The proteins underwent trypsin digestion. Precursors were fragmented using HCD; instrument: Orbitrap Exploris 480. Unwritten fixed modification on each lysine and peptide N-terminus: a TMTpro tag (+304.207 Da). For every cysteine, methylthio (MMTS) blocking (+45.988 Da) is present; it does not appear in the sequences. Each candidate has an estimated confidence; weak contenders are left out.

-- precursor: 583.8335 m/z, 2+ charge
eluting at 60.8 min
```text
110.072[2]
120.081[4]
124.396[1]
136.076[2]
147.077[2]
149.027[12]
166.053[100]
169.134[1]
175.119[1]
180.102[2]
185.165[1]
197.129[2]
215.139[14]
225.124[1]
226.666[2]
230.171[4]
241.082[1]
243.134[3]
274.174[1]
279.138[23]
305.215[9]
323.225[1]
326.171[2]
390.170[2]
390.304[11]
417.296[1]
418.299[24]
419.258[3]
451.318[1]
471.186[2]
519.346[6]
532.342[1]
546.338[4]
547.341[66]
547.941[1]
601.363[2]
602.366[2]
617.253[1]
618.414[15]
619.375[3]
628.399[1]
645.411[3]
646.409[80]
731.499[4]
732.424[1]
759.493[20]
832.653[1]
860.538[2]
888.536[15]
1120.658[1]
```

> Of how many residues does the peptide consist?
Its length is 7 residues.

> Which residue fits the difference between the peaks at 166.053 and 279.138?
Subtraction gives 113.085, which matches the residue mass of leucine or isoleucine (L/I) (113.084).

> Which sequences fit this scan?
IEVIEIM[Oxidation]
Certainty: secure

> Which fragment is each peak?
166.05 y1+, 279.14 y2+, 418.30 b1+, 547.34 b2+, 646.41 b3+, 759.49 b4+, 888.54 b5+, 215.14 y2-CH4SO+, 390.17 y3-H2O+, 628.40 b3-H2O+, 390.30 a1+, 519.35 a2+, 618.41 a3+, 731.50 a4+, 860.54 a5+, 225.12 int. IE-H2O, 243.13 int. IE, 305.22 whole tag

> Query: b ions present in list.
b1, b2, b3, b4 and b5.

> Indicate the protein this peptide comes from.
Heterogeneous nuclear ribonucleoprotein A1 (HNRNPA1, P09651), residues 131 to 137 (other genes whose proteins hold it: 2).